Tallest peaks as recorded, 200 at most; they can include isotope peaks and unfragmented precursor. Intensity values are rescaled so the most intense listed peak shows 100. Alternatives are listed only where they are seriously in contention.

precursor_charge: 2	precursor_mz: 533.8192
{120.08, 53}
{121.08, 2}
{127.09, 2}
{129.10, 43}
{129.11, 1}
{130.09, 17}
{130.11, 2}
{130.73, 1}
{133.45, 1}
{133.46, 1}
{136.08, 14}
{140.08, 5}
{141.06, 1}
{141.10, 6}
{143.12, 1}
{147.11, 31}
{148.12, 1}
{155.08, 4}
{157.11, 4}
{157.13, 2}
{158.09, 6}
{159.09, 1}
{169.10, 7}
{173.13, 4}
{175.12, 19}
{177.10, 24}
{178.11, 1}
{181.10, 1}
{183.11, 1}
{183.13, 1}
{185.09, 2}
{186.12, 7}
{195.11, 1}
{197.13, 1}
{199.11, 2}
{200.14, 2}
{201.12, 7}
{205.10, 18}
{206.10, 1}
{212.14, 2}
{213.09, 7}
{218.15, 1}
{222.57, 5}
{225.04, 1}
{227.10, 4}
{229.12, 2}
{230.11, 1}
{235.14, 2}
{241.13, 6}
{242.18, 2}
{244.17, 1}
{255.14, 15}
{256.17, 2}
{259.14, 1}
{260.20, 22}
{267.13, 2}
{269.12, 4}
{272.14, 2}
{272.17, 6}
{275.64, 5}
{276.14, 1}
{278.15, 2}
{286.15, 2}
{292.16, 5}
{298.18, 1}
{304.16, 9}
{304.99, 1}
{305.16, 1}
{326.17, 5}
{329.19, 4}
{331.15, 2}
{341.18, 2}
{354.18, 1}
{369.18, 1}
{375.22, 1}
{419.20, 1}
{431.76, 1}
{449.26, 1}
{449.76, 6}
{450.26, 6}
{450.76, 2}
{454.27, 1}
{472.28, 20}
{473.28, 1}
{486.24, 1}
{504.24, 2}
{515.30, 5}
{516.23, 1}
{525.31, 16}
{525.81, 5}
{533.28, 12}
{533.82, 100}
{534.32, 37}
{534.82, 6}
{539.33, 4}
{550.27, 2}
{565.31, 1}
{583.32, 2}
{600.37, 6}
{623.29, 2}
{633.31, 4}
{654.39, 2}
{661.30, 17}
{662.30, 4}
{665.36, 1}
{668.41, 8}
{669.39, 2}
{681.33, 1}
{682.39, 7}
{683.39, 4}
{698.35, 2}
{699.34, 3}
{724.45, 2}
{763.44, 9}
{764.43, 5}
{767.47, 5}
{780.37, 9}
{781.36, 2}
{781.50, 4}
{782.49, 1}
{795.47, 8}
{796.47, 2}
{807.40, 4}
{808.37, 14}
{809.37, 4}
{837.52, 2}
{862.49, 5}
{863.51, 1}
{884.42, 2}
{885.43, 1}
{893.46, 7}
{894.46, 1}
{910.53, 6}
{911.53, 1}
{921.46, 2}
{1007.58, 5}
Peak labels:
y1+ 175.12
y2+ 272.17
y6+ 668.41
y7+ 781.50
y8+ 910.53
b2+ 286.15
b5+ 583.32
b5++ 292.16
b6+ 682.39
b7+ 795.47
y1-H2O+ 157.11
y1-NH3+ 158.09
y2-NH3+ 255.14
b2-NH3+ 269.12
b5-H2O+ 565.31
b6-NH3+ 665.36
a1+ 129.11
a6+ 654.39
a7+ 767.47
prec-NH3++ 525.31
prec++ 533.82
prec-NH3++ iso1 525.81
prec++ iso1 534.32
b6+ iso1 683.39
b7+ iso1 796.47
y8+ iso1 911.53
Proposed peptide: RELPSVLPR, 99%
Modified residues: none
Molecular formula: C47H83N15O13
Precursor mass error: -5.3 ppm
Precursor neutral mass: 1065.624 Da
Stretches of unproven order: P4-S5
Likely interfering peptide: RDFNQFIK, 2+, precursor 534.28. Ions: y1+ 147.11, y2+ 260.20, b2+ 272.14, b3+ 419.20, b5+ 661.30, b6+ 808.37, b7+ 921.46

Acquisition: The sample is from Mus musculus. Experimental condition: material: male germ cells; fraction: fraction 4. The proteins were cleaved with trypsin. The spectra come from Q Exactive HF, and fragmentation was by HCD.